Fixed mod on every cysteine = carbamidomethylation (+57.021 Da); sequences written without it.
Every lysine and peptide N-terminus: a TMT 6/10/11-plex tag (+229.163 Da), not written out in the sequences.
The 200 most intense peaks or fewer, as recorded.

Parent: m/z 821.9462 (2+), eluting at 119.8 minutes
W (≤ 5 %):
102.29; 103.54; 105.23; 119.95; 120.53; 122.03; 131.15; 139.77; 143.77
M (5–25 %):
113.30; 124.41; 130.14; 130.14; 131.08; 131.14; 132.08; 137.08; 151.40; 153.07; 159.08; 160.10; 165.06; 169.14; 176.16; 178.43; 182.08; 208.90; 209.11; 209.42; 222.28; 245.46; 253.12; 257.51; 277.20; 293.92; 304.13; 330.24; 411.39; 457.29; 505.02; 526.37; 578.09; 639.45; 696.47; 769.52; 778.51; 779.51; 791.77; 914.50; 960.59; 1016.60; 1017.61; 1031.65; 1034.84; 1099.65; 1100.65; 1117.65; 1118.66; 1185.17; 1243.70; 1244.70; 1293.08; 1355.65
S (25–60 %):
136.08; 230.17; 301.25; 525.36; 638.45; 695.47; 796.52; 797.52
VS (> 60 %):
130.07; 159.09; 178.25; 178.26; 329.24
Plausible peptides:
#1 VPVLGTYGTWSAY - very high
Mods: only the fixed ones
Elemental formula: C76[13C]4H116N15[15N]O21
Precursor mass error: +10.5 ppm
Cleavages seen: 9 of 12
Neutral mass: 1641.878 Da
Specificity: one end was not made by the enzyme
Peak identities:
159.09	imm W
329.24	b1
136.08	imm Y
230.17	intact tag
525.36	b3
695.47	b5
796.52	b6
797.52	b6 isotope
638.45	b4
301.25	a1
1100.65	b9-H2O isotope
526.37	b3 isotope
778.51	b6-H2O
639.45	b4 isotope
182.08	y1
779.51	b6-H2O isotope
1099.65	b9-H2O
131.14	reporter ion
696.47	b5 isotope
1118.66	b9 isotope
159.08	internal-GT
130.14	reporter ion
160.10	imm W isotope
330.24	b1 isotope
1117.65	b9
137.08	imm Y isotope
131.08	internal-GT-CO
1016.60	b8
253.12	y2
130.14	reporter ion
131.15	reporter ion

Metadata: The sample under study is from Desulfitobacterium hafniense DCB-2. Sample conditions: strain: DCB-2; material: cells; extract: OFF-Gel peptide fraction; fraction: 04. The digesting enzyme was trypsin. Run on Orbitrap Fusion Lumos, fragmented with HCD.